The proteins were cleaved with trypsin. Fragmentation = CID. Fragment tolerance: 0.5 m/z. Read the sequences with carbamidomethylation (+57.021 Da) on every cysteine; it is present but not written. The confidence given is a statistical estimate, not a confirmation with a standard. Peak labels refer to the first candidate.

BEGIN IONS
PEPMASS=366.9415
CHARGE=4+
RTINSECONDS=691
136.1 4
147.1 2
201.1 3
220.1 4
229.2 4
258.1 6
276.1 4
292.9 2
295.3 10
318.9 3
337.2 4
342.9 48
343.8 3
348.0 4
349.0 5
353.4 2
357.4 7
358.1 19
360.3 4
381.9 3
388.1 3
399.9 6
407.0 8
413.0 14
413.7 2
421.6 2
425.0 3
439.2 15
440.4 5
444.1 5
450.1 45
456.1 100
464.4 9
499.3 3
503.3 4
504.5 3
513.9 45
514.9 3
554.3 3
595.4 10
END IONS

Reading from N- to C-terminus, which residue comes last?
Lysine (K).

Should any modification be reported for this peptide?
Modifications to report: none.

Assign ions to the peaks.
Y immonium: 136.1
y1: 147.1
a2: 201.1
b2: 229.2
y2-18: 258.1
y2: 276.1
b8^3: 342.9
y9^3: 413.0
y3: 439.2
y3+i: 440.4
y10^3 or b7^2: 456.1
b8^2: 513.9
y4: 554.3
b9^2: 595.4

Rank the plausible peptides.
VERQRELDYEK
P(correct): 99%
Runners-up: nothing close

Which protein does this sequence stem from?
Uncharacterized protein YuzK (yuzK, C0H3Q9), residues 26 to 36.

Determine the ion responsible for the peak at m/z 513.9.
m/z 513.9: b8^2, the first 8 residues (VERQRELD), charge 2+.

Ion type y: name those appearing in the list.
y1, y2, y3, y4 and y9.

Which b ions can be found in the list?
b2, b8 and b9.